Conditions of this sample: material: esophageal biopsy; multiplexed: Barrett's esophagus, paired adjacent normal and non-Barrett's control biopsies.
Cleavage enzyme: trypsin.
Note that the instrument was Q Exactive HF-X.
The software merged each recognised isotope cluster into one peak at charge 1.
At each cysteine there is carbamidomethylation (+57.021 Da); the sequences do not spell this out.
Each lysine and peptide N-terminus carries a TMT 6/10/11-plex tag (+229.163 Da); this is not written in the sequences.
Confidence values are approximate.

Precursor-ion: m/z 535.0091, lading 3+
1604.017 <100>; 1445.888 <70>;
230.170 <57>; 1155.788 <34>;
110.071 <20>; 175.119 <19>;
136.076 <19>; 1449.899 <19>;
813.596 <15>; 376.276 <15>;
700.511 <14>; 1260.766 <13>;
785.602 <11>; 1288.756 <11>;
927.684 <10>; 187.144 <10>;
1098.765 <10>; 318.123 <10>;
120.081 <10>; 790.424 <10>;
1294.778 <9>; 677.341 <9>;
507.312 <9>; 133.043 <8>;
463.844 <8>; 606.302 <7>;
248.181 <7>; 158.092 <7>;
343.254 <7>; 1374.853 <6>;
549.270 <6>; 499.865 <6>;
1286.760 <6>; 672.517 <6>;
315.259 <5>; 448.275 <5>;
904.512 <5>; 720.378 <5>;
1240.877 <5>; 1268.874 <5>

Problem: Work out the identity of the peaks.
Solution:
175.119,y1
606.302,y5
677.341,y6
790.424,y7
1260.766,y9
343.254,b1
700.511,b2
813.596,b3
463.844,b4++
1098.765,b6
1155.788,b7
1268.874,b8
158.092,y1-NH3
318.123,y2-NH3
315.259,a1
672.517,a2
785.602,a3
1240.877,a8
133.043,immonium C(cam)
230.170,tag ion

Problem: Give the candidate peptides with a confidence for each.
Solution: IKILATGICR (near certain)

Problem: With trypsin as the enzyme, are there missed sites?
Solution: 1 in total, after K2.

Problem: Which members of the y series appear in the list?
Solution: y1, y5, y6, y7 and y9.